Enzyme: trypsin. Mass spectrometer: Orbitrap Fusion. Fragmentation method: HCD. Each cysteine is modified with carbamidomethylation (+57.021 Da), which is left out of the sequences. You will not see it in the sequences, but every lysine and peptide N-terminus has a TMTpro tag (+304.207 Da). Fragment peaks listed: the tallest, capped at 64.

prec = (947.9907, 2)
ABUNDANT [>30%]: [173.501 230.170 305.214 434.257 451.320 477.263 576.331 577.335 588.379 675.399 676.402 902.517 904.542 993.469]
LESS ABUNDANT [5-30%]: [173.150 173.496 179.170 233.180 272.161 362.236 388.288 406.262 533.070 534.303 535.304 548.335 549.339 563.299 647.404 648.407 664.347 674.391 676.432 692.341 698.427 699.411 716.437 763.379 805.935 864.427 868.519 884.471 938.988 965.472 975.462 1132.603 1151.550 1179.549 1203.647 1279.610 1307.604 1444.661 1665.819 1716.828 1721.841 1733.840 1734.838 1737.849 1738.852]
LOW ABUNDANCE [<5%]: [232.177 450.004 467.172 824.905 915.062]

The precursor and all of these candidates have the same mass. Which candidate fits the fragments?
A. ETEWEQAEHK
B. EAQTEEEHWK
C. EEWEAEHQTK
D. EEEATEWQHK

Best fit: D
Matches among the b and y ions: 7 for A, 3 for B, 4 for C and 15 for D.

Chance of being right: 99%
Ion assignments: y1 451.320 | y2 588.379 | b6 993.469 | intact tag 305.214 | b1 434.257 | y4 902.517 | b7 1179.549 | b3 692.341 | b2 563.299 | b4 763.379 | b8 1307.604 | b5 864.427 | y3 716.437 | y7 1203.647 | y3-NH3 699.411 | a1 406.262 | a6 965.472 | b9 1444.661 | a7 1151.550 | b6-H2O 975.462 | y3-H2O 698.427 | y6 1132.603 | a8 1279.610 | a3 664.347 | a2 535.304 | precursor-H2O++ 938.988